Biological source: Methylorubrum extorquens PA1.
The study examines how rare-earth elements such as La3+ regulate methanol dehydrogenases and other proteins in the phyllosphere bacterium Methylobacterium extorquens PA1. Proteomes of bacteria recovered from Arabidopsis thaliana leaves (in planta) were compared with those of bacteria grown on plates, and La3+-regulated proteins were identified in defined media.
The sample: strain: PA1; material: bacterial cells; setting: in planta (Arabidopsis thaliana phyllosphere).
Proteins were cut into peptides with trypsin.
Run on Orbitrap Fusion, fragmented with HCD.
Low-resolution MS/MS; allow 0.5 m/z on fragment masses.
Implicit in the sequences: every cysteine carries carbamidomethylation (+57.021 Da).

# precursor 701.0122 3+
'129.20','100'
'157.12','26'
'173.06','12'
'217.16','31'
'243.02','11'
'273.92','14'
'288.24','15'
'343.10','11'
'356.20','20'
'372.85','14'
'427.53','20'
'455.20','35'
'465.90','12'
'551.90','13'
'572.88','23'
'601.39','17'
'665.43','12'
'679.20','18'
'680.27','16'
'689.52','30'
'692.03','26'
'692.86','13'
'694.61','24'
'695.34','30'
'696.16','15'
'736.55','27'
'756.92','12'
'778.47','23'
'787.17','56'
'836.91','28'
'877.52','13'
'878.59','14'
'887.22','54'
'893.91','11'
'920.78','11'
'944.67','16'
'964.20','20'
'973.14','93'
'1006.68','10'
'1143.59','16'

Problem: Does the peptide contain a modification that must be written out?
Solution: No.

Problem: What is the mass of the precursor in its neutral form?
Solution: Applying (m/z − 1.00728) × 3 yields 2100.015 Da.

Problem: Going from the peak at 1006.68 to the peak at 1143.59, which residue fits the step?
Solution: Difference 136.91, in line with histidine (H) (residue mass 137.06).

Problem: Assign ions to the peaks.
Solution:
129.20: a2
973.14: y17++
787.17: y13++
887.22: y15++
695.34: precursor-H2O+++
836.91: y14++
736.55: y12++
157.12: b2
964.20: b18++ or y17-H2O++
601.39: y5
1143.59: y9
944.67: y16++
288.24: y2
877.52: y7
1006.68: y8

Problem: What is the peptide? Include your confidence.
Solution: GVGDTVTVNDHEFEIAEIR (near certain)

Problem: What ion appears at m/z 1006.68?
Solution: You are looking at y8 at m/z 1006.68, which corresponds to the last 8 residues (EFEIAEIR), charge 1+.

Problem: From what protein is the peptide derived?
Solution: Transcription elongation factor (BK022_12395, A0A1S1P419), residues 136 to 154.

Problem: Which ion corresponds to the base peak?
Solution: The ion a2 gives the peak at m/z 129.20; it corresponds to the first 2 residues (GV), charge 1+, minus CO.

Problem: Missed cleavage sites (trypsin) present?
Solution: It has none.